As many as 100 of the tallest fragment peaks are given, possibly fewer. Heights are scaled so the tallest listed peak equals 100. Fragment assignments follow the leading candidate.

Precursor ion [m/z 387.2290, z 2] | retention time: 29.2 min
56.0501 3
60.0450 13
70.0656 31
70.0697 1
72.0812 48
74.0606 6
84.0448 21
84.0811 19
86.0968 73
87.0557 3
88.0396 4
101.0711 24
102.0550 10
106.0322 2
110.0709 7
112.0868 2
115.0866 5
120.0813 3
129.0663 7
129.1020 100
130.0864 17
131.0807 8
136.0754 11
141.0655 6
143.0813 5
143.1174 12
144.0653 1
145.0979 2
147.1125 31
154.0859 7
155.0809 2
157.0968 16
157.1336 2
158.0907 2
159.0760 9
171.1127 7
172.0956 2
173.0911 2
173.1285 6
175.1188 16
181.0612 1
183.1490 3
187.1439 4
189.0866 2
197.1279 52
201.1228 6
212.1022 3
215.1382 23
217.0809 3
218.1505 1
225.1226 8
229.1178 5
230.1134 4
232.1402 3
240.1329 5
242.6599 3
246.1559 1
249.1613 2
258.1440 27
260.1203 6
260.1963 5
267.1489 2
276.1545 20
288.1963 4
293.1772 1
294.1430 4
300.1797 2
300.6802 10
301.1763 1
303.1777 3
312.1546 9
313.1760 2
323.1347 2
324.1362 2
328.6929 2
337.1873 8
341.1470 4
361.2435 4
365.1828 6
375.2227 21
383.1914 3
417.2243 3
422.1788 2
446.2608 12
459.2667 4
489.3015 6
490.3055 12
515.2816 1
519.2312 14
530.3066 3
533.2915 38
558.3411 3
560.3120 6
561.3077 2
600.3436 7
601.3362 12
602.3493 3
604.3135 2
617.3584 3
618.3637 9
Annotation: 129.1020 = a2; 86.0968 = imm L/I; 72.0812 = imm V; 147.1125 = y1; 101.0711 = imm Q; 84.0448 = imm Q-17; 84.0811 = imm K-17; 130.0864 = y1-17; 157.0968 = b2; 74.0606 = imm T; 489.3015 = y5; 260.1963 = y2; 230.1134 = internal GAT; 361.2435 = y3; 212.1022 = internal GAT-18; 617.3584 = y6; 300.1797 = y6-18^2+
Top hit: GVQGATLK
Match confidence: highly likely
PTMs: none
Molecular formula: C33H60N10O11
Calculated monoisotopic mass: 772.4443 Da
Mass error: -1.1 ppm
From protein: DNA gyrase subunit A (gyrA, A0A9R0NQ08)
Residues: 542-549
Neutral mass: 772.443 Da
Stretches of unproven order: G1-V2, G4-A5

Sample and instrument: Source species: Amycolatopsis mediterranei S699. The sample was digested using trypsin. Instrument of acquisition: Q Exactive.